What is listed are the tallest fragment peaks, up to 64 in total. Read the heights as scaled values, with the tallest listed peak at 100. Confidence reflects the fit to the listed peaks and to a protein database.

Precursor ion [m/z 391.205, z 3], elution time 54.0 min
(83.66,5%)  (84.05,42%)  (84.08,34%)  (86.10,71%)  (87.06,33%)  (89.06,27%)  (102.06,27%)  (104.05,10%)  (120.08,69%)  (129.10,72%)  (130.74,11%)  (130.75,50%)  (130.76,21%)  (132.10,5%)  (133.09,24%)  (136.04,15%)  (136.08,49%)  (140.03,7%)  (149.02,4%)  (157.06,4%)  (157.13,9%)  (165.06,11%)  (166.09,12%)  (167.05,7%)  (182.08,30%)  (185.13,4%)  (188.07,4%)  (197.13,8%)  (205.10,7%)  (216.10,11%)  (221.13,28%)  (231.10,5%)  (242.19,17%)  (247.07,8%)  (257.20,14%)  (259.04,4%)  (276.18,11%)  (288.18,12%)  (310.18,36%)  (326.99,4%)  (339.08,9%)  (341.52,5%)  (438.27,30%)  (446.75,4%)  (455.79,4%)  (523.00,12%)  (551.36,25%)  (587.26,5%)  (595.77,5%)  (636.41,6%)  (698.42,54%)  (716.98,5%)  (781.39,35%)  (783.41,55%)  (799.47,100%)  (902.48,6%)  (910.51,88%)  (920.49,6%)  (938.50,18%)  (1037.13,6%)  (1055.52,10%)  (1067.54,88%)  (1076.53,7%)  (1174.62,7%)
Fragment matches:
182.08,y1 +Y
310.18,y2 +K
438.27,y3 +K
551.36,y4 +L
276.18,y4^2
698.42,y5 +F
799.47,y6 +T
910.51,y7-18
87.06,a1
216.10,a2
231.10,ET internal
242.19,LK internal
257.20,KK internal
84.05,Imm-E-18
84.08,Imm-K-17
86.10,Imm-L/I
102.06,Imm-E
120.08,Imm-F
136.08,Imm-Y
Putative peptide: NEETFLKKY
How sure: 99%
Monoisotopic mass: 1170.5921 Da | Share of listed intensity explained: 53% | Bonds covered: 6 of 8 | Protein: Albumin (ALB, P02768) | Location: 154-162 | Species: Homo sapiens

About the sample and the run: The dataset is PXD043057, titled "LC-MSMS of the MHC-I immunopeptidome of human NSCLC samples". The sample is from Homo sapiens. Conditions of this sample: material: lung tumor tissue; clinical group: non-small cell lung carcinoma; extract: MHC class I immunoprecipitation (W6/32), eluted peptides. Protease: none. The measurements were made on orbitrap.